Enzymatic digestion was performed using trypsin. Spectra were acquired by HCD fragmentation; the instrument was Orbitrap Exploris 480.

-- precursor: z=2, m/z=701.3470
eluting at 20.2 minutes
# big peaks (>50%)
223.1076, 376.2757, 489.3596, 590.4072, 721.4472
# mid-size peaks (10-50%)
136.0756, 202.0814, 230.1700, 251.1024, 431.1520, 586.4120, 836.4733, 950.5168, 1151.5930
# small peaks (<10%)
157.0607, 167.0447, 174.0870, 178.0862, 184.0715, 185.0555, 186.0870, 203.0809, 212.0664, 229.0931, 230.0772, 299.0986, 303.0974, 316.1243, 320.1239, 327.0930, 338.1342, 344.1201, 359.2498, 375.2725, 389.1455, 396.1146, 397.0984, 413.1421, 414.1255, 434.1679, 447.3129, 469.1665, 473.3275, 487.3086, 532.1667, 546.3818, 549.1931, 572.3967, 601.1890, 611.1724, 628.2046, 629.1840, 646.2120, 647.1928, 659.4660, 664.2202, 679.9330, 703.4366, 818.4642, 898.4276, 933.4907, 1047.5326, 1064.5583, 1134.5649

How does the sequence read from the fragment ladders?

The precursor is at m/z 701.3470, its charge is 2+, and its neutral mass is 1400.679 Da.

y ladder, read from the C-terminal end, beginning with water plus a proton (19.018):
y1 376.2757: +357.2579 = K(+229.16)
y2 489.3596: +113.0839 = L/I
y3 590.4072: +101.0476 = T
y4 721.4472: +131.0400 = M
y5 836.4733: +115.0261 = D
y6 950.5168: +114.0435 = N
y7 1064.5583: +114.0415 = N
y8 1151.5930: +87.0347 = S
End of the y ladder to MH+: 250.09 = possibly S + Y (order not shown)

b ladder (N-terminus first), start = proton (1.007):
b2 251.1024: +250.0951 = possibly S + Y (order not shown)
b3 338.1342: +87.0318 = S

Together the steps give [250.0951 Da]SNNDMTLK(+229.16), with each open stretch written as its mass. Read L as L or I.

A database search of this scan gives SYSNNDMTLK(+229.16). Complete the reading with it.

250.0951 Da is SY, whose residues add up to 250.095.
The whole peptide comes to 1400.681 Da, against 1400.679 measured.

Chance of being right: 99%
Marked peaks: 136.0756 (imm. Y), 174.0870 (internal SN-CO), 184.0715 (internal SN-H2O), 202.0814 (internal SN), 223.1076 (a2), 229.0931 (internal NN), 230.0772 (internal ND), 230.1700 (cleaved tag), 251.1024 (b2), 316.1243 (internal SNN), 320.1239 (b3-H2O), 338.1342 (b3), 344.1201 (internal NND), 359.2498 (y1-NH3), 376.2757 (y1), 431.1520 (internal SNND), 434.1679 (b4-H2O), 489.3596 (y2), 549.1931 (b5-NH3), 572.3967 (y3-H2O), 590.4072 (y3), 664.2202 (b6-NH3), 703.4366 (y4-H2O), 721.4472 (y4), 818.4642 (y5-H2O), 836.4733 (y5), 933.4907 (y6-NH3), 950.5168 (y6), 1047.5326 (y7-NH3), 1064.5583 (y7), 1134.5649 (y8-NH3), 1151.5930 (y8)